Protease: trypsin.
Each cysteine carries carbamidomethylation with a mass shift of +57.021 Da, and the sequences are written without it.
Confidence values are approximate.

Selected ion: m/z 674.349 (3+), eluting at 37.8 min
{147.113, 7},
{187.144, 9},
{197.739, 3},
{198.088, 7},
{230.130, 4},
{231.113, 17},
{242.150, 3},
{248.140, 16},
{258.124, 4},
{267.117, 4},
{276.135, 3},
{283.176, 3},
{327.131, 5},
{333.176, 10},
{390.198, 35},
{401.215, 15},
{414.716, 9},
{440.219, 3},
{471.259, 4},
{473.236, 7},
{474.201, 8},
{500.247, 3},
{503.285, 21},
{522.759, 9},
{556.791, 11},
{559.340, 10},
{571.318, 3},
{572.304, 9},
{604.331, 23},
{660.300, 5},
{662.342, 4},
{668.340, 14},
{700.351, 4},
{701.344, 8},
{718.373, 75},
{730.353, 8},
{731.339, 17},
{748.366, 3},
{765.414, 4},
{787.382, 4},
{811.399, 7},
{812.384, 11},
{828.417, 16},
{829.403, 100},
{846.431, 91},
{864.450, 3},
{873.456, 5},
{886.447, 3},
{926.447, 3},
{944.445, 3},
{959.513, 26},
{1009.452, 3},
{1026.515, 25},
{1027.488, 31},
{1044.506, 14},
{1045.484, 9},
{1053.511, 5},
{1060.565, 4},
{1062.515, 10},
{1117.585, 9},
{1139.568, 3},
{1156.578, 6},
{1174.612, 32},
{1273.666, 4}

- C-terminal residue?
  Lysine, K.

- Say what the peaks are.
  y(1) 147.113
y(3) 333.176
y(4) 390.198
y(5) 503.285
y(6) 604.331
y(7) 718.373
y(8) 846.431
y(9) 959.513
y(10) 1060.565
y(11) 1117.585
y(12) 1174.612
y(13) 1273.666
y(16)^2+ 765.414
b(2) 276.135
b(7) 748.366
b(11) 1062.515
b(18)^2+ 873.456
y(7)-H2O 700.351
y(7)-NH3 701.344
y(8)-H2O 828.417
y(8)-NH3 829.403
y(8)-H2O^2+ 414.716
y(9)-H2O^2+ 471.259
y(12)-H2O 1156.578
b(2)-H2O 258.124
b(4)-H2O 474.201
b(6)-NH3 660.300
b(7)-H2O 730.353
b(7)-NH3 731.339
b(9)-H2O 886.447
b(10)-NH3 944.445
b(11)-H2O 1044.506
b(11)-NH3 1045.484
b(11)-H2O^2+ 522.759
b(18)-H2O^2+ 864.450
a(2) 248.140
prec-H2O^3+ 668.340
int. IQ 242.150

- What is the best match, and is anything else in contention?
  1) QFTDKGAVGGTIQNTLGGEK | 99%